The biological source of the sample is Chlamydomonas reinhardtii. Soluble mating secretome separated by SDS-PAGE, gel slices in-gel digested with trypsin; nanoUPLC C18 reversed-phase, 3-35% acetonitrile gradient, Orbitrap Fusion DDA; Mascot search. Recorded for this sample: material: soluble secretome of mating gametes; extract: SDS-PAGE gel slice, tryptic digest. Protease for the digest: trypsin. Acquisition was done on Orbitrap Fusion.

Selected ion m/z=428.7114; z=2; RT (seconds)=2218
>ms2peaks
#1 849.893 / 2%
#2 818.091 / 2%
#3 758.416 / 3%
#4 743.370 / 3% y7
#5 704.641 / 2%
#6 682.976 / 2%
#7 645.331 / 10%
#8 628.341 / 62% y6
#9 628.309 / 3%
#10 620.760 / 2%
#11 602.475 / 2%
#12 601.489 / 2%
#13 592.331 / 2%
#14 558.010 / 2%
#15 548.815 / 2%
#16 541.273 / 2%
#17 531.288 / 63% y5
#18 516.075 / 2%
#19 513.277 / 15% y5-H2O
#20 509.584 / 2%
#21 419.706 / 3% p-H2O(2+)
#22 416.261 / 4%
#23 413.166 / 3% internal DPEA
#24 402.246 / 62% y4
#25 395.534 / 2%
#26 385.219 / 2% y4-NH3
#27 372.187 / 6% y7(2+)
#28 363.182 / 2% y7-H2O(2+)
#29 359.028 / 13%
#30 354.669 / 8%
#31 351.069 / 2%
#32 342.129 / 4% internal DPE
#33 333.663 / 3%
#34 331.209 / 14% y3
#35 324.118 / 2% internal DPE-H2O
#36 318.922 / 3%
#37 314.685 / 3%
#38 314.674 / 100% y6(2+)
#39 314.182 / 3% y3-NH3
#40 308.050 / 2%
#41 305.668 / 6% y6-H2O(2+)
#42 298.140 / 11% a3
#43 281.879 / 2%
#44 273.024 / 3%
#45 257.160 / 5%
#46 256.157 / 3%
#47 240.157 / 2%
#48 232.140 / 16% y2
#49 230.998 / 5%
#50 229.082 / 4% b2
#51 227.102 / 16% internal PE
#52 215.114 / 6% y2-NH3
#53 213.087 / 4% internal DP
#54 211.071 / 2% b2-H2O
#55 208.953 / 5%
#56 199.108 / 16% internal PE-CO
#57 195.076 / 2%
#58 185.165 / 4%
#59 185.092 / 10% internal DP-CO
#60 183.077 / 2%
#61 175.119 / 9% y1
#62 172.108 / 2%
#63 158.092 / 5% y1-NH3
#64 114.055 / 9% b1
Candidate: [Acetyl]-ADPEAVGR
Posterior probability: 0.99
Calculated monoisotopic mass: 855.4086 Da | Precursor mass error: -0.5 ppm | Share of listed intensity explained: 79% | Backbone bonds with an ion: 7 of 7 | Source protein: Uncharacterized protein (CHLRE_07g316000v5, A8I6D1) | Precursor neutral mass: 855.408 Da